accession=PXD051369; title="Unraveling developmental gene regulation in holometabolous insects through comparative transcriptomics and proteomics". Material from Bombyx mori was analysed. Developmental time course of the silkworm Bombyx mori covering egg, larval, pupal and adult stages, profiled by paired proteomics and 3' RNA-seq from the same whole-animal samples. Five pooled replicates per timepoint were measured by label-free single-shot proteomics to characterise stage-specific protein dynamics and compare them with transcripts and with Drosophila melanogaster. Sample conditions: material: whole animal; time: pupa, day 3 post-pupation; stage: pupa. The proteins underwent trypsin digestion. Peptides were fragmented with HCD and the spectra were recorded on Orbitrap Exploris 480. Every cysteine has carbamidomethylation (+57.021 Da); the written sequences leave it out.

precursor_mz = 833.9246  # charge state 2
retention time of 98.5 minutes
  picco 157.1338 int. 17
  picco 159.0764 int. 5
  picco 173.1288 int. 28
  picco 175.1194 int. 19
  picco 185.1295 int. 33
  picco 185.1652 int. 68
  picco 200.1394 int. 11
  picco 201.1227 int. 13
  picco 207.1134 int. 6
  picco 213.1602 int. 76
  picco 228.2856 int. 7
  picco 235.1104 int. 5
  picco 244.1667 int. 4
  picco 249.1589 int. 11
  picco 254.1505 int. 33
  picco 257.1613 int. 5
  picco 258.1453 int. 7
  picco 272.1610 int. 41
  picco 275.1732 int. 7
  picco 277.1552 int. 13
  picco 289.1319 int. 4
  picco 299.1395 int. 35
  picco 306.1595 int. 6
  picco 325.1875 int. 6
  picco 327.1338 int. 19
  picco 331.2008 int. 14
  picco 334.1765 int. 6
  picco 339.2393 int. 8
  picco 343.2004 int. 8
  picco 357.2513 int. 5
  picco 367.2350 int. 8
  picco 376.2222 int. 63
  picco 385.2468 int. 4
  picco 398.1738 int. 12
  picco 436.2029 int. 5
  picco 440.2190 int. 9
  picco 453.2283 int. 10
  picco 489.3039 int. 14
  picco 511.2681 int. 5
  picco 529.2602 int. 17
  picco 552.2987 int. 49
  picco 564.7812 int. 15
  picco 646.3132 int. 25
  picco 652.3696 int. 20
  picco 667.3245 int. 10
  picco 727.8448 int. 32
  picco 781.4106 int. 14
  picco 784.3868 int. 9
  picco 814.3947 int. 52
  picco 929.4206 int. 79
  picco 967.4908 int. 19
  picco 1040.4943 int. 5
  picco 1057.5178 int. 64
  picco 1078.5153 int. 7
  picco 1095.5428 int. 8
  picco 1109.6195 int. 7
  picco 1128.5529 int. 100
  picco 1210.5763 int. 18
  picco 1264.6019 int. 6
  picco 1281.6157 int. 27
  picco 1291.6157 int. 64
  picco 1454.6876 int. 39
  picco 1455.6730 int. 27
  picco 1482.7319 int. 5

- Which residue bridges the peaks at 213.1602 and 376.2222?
  That is a gap of 163.0620, so it matches tyrosine (Y) (residue mass 163.0633).

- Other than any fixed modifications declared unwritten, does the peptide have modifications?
  Negative.

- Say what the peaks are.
  y1 = 175.1194 | y2 = 306.1595 | y3 = 453.2283 | y4 = 552.2987 | y5 = 667.3245 | y6 = 814.3947 | y7 = 929.4206 | y8 = 1057.5178 | y8^2 = 529.2602 | y9 = 1128.5529 | y9^2 = 564.7812 | y10 = 1291.6157 | y10^2 = 646.3132 | y11 = 1454.6876 | y11^2 = 727.8448 | y12^2 = 784.3868 | b2 = 213.1602 | b3 = 376.2222 | y2-NH3 = 289.1319 | y3-NH3 = 436.2029 | y8-NH3 = 1040.4943 | a2 = 185.1652 | AK internal = 200.1394 | YA-CO internal = 207.1134 | YA internal = 235.1104 | LY-CO internal = 249.1589 | LY internal = 277.1552 | YY-CO internal = 299.1395 | YY internal = 327.1338 | YYA internal = 398.1738 | LYY internal = 440.2190

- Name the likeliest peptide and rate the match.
  VLYYAKDFDVFMR [probable, 90%]

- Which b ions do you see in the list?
  b2 and b3.

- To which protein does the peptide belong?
  Sex-specific storage-protein 1 (SP1, P09179), residues 117 to 129; it is shared, with other genes numbering 1.